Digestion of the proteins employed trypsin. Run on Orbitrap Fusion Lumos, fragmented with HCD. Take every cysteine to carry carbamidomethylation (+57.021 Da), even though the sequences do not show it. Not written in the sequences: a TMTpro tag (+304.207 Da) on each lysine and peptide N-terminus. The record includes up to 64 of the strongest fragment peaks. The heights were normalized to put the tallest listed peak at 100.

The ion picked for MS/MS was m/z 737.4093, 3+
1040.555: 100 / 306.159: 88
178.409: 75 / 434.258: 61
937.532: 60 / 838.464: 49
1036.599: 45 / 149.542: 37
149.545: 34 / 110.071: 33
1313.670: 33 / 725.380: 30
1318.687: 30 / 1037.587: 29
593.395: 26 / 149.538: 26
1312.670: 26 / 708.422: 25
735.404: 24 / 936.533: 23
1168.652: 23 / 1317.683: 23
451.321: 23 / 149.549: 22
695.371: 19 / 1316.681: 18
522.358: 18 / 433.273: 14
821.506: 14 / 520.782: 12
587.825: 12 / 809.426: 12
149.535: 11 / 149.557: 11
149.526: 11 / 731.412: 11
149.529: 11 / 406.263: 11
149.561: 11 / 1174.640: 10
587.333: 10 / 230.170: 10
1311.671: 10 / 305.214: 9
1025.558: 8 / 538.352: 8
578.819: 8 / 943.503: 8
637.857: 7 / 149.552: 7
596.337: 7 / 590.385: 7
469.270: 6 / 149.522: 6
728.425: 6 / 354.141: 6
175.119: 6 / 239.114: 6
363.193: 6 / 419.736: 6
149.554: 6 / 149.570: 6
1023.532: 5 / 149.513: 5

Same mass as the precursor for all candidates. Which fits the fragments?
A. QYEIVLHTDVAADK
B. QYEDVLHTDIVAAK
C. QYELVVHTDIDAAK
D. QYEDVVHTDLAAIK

C, namely QYELVVHTDIDAAK. Matching b and y ions: 7 for A, 7 for B, 19 for C and 4 for D.

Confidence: 90%
Annotation:
ion	m/z
immonium H	110.071
cleaved tag	305.214
int HTD	354.141
b1+	433.273
y1+	451.321
y2+	522.358
b7-NH3++	578.819
b7++	587.333
y8++	587.825
y3+	593.395
b2+	596.337
b8++	637.857
b9++	695.371
y4+	708.422
b3+	725.380
parent-H2O+++	731.412
b11++	809.426
y5+	821.506
b4+	838.464
y6+	936.533
b5+	937.532
b6+	1036.599
y7+	1037.587
y8+	1174.640